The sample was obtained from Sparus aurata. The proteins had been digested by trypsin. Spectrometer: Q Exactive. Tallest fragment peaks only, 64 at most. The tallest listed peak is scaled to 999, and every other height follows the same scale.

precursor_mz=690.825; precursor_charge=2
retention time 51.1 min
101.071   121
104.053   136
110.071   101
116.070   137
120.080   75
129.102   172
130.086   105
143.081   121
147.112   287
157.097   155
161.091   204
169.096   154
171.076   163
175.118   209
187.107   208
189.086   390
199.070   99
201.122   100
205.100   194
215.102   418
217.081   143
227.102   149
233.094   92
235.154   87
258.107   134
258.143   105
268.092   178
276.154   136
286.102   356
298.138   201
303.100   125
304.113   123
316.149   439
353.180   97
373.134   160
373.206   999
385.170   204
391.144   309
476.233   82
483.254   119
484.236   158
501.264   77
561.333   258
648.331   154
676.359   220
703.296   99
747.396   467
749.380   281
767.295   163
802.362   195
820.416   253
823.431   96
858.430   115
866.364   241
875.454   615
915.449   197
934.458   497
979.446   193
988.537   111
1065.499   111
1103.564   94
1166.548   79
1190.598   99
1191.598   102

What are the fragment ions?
[(147.112, "y1"), (276.154, "y2"), (373.206, "y3"), (501.264, "y4"), (648.331, "y5"), (749.380, "y6"), (820.416, "y7"), (934.458, "y8"), (1065.499, "y9"), (1166.548, "y10"), (215.102, "b2"), (316.149, "b3"), (129.102, "y1-H2O"), (130.086, "y1-NH3"), (258.143, "y2-H2O"), (483.254, "y4-H2O"), (484.236, "y4-NH3"), (298.138, "b3-H2O"), (187.107, "a2"), (101.071, "imm. Q"), (104.053, "imm. M"), (120.080, "imm. F")]

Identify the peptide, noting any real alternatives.
VDTMNATFQPEK (very strong, 99%)
Probably mixed in: STSDIQADSSVLR, charge 2, m/z 689.84; its peaks: y1 175.118, b2 189.086, b4 391.144, y5 561.333, y6 676.359, y7 747.396, y8 875.454, y9 988.537, y10 1103.564, y11 1190.598